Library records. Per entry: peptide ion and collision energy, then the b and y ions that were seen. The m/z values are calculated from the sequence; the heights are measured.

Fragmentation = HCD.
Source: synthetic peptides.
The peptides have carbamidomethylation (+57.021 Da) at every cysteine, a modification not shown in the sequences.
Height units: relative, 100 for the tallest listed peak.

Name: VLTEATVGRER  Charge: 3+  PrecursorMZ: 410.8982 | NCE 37
peak 175.119 I=56 (y1+), peak 213.160 I=25 (b2+), peak 304.162 I=12 (y2+), peak 308.680 I=4 (y5++), peak 359.204 I=21 (y6++), peak 394.722 I=69 (y7++), peak 459.244 I=39 (y8++), peak 509.767 I=100 (y9++), peak 517.284 I=17 (y4+), peak 566.309 I=29 (y10++)
peak 616.353 I=11 (y5+), peak 717.400 I=17 (y6+), peak 771.425 I=43 (b8+), peak 788.437 I=21 (y7+)

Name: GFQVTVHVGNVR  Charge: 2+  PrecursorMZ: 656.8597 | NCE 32
peak 175.119 I=13 (y1+), peak 205.097 I=23 (b2+), peak 333.156 I=50 (b3+), peak 341.193 I=15 (y6++), peak 432.224 I=12 (b4+), peak 441.251 I=8 (y8++), peak 445.252 I=40 (y4+), peak 490.785 I=12 (y9++), peak 533.272 I=8 (b5+), peak 544.320 I=32 (y5+)
peak 554.815 I=6 (y10++), peak 628.349 I=4 (y11++), peak 681.379 I=80 (y6+), peak 769.399 I=5 (b7+), peak 780.448 I=39 (y7+), peak 868.468 I=4 (b8+), peak 881.495 I=100 (y8+), peak 980.564 I=44 (y9+), peak 1108.622 I=5 (y10+)

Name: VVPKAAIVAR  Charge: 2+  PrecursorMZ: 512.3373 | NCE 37
peak 175.119 I=14 (y1+), peak 199.144 I=6 (b2+), peak 246.156 I=2 (y2+), peak 345.224 I=6 (y3+), peak 364.742 I=20 (y7++), peak 413.269 I=43 (y8++), peak 458.309 I=8 (y4+), peak 462.803 I=2 (y9++), peak 529.346 I=26 (y5+), peak 600.383 I=100 (y6+)
peak 728.478 I=30 (y7+), peak 825.531 I=70 (y8+)

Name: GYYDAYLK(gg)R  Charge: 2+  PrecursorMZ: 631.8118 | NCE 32
peak 175.119 I=14 (y1+), peak 221.092 I=20 (b2+), peak 347.206 I=1 (y4++), peak 382.724 I=2 (y5++), peak 384.155 I=4 (b3+), peak 417.257 I=16 (y2+), peak 440.238 I=1 (y6++), peak 499.182 I=4 (b4+), peak 521.769 I=5 (y7++), peak 530.341 I=34 (y3+)
peak 570.219 I=3 (b5+), peak 693.404 I=57 (y4+), peak 764.441 I=72 (y5+), peak 879.468 I=100 (y6+), peak 1042.532 I=57 (y7+)

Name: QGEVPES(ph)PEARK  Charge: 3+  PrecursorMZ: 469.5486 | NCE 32
peak 147.113 I=32 (y1+), peak 186.087 I=8 (b2+), peak 300.677 I=58 (y5++), peak 303.214 I=11 (y2+), peak 315.130 I=19 (b3+), peak 374.251 I=39 (y3+), peak 414.198 I=8 (b4+), peak 497.224 I=100 (y8++), peak 503.294 I=45 (y4+), peak 546.758 I=9 (y9++)
peak 600.346 I=76 (y5+), peak 767.345 I=16 (y6+)

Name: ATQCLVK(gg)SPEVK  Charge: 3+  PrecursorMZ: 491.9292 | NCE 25
peak 147.113 I=20 (y1+), peak 173.092 I=39 (b2+), peak 236.642 I=4 (y4++), peak 246.181 I=32 (y2+), peak 280.158 I=4 (y5++), peak 301.151 I=2 (b3+), peak 375.224 I=3 (y3+), peak 401.227 I=66 (y6++), peak 450.761 I=33 (y7++), peak 458.239 I=3 (b7++)
peak 461.181 I=14 (b4+), peak 472.277 I=53 (y4+), peak 501.755 I=3 (b8++), peak 507.303 I=11 (y8++), peak 559.309 I=100 (y5+), peak 574.265 I=26 (b5+), peak 587.318 I=35 (y9++), peak 651.348 I=56 (y10++), peak 673.334 I=18 (b6+), peak 701.872 I=34 (y11++)
peak 801.446 I=67 (y6+), peak 900.515 I=18 (y7+), peak 915.472 I=2 (b7+), peak 1002.504 I=1 (b8+), peak 1013.599 I=10 (y8+), peak 1173.630 I=6 (y9+)

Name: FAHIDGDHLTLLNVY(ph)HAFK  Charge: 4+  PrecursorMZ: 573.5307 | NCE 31
peak 147.113 I=53 (y1+), peak 183.113 I=5 (y3++), peak 219.113 I=26 (b2+), peak 251.642 I=9 (y4++), peak 294.181 I=29 (y2+), peak 356.172 I=68 (b3+), peak 365.218 I=28 (y3+), peak 422.691 I=34 (y6++), peak 447.199 I=63 (b8++), peak 469.256 I=10 (b4+)
peak 479.713 I=21 (y7++), peak 502.277 I=61 (y4+), peak 503.741 I=35 (b9++), peak 536.255 I=25 (y8++), peak 554.265 I=75 (b10++), peak 584.283 I=24 (b5+), peak 608.289 I=7 (y15+++), peak 610.807 I=50 (b11++), peak 643.321 I=51 (y10++), peak 645.984 I=11 (y16+++)
peak 667.349 I=27 (b12++), peak 691.670 I=10 (y17+++), peak 699.863 I=11 (y11++), peak 724.370 I=35 (b13++), peak 745.307 I=100 (y5+), peak 756.331 I=41 (b7+), peak 768.392 I=9 (y12++), peak 844.375 I=46 (y6+), peak 893.390 I=22 (b8+), peak 958.418 I=68 (y7+)
peak 1071.502 I=19 (y8+), peak 1072.520 I=19 (y18++)